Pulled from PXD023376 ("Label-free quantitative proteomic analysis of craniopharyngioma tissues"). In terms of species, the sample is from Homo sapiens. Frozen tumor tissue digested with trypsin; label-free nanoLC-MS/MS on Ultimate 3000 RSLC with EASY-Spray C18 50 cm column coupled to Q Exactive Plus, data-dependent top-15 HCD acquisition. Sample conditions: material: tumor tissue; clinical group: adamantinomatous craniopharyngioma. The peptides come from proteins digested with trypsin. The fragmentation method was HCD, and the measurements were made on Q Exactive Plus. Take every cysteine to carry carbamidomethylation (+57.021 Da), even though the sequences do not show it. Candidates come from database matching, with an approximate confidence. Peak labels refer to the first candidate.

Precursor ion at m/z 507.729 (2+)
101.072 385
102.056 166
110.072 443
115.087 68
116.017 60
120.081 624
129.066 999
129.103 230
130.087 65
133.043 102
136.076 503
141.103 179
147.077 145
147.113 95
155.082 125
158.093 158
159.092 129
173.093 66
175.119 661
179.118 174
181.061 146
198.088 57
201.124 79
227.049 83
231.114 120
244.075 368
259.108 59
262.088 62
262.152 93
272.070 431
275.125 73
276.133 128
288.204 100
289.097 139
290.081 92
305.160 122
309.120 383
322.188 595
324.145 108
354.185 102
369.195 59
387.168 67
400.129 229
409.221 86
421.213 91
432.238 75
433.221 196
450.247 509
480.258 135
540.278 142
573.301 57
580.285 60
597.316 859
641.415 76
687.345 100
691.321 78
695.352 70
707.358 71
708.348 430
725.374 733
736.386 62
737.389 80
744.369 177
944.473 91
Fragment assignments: y1 +R (175.12), y2 +F (322.19), y3 +Q (450.25), y4 +F (597.32), y5 +Q (725.37), b2 +EC (290.08), y1-NH3 (158.09), y2-NH3 (305.16), y3-H2O (432.24), y3-NH3 (433.22), y4-NH3 (580.29), y5-NH3 (708.35), b2-H2O (272.07), b3-H2O (400.13), a1 (102.06), a2 (262.09), int. QF (276.13), int. CQ (289.10), imm(Q) (101.07), imm(F) (120.08), imm(C(cam)) (133.04)
Leading candidate: ECQFQFR
ID confidence: confident
Bonds covered: 5 of 6
Stretches of unproven order: E1-C2